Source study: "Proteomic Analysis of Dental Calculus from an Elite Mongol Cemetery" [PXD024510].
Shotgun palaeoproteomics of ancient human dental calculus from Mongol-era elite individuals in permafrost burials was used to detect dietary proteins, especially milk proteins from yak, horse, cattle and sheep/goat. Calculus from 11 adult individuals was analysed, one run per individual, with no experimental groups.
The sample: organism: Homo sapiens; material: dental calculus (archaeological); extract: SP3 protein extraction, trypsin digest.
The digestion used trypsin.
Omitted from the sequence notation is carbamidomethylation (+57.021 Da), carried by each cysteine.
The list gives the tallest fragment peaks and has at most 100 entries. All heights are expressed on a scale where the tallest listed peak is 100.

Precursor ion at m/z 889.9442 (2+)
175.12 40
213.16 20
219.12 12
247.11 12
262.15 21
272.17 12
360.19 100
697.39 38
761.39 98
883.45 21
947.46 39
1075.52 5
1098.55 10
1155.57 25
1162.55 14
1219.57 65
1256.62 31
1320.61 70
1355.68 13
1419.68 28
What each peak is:
y1+	175.12
y2+	262.15
y7+	761.39
y9+	947.46
y10+	1075.52
y11+	1162.55
y12+	1219.57
y13+	1320.61
y14+	1419.68
b2+	213.16
b3+	360.19
y7-CH4SO+	697.39
y9-CH4SO+	883.45
y11-CH4SO+	1098.55
y12-CH4SO+	1155.57
y13-CH4SO+	1256.62
y14-CH4SO+	1355.68
M[+15.9949]V-CO internal	219.12
M[+15.9949]V internal	247.11
Peptide candidates:
1. VLM[+15.9949]VTGSQGEPM[+15.9949]AALSR	99%
Mods: oxidation on M3 and oxidation on M12
Formula: C73H127N21O26S2
Monoisotopic mass: 1777.8703 Da
Bonds covered: 10 of 16
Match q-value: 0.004
Measured neutral mass: 1777.874 Da